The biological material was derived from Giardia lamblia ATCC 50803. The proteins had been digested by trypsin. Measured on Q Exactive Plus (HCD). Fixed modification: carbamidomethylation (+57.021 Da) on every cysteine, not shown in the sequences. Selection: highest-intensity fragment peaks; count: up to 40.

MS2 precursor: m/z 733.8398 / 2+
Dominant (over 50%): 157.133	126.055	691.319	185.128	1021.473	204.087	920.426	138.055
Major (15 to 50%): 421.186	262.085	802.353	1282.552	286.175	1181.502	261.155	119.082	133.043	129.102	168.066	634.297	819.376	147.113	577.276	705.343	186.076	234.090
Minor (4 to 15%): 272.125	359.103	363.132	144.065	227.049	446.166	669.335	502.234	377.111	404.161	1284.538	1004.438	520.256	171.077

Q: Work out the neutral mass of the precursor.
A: Taking the proton mass 1.00728 off the m/z and then multiplying by 2 gives 1465.665 Da.

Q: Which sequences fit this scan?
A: AITCTTQGGGVCNK 0.99

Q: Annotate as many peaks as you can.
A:
147.113  y1+
261.155  y2+
421.186  y3+
520.256  y4+
577.276  y5+
634.297  y6+
691.319  y7+
819.376  y8+
920.426  y9+
1021.473  y10+
1181.502  y11+
1282.552  y12+
185.128  b2+
286.175  b3+
129.102  y1-H2O+
404.161  y3-NH3+
802.353  y8-NH3+
1004.438  y10-NH3+
502.234  y10-H2O++
157.133  a2+
234.090  internal-TC-CO
262.085  internal-TC
363.132  internal-TCT
133.043  imm. C(cam)

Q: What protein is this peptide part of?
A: VSP (GL50803_00137617, A8BEU2, Giardia intestinalis), residues 532 to 545.

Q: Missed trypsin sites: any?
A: None were missed.

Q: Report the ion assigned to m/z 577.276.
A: m/z 577.276 is identified as y5+, representing the last 5 residues (GVCNK), charge 1+.

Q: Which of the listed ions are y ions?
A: y1, y2, y3, y4, y5, y6, y7, y8, y9, y10, y11 and y12.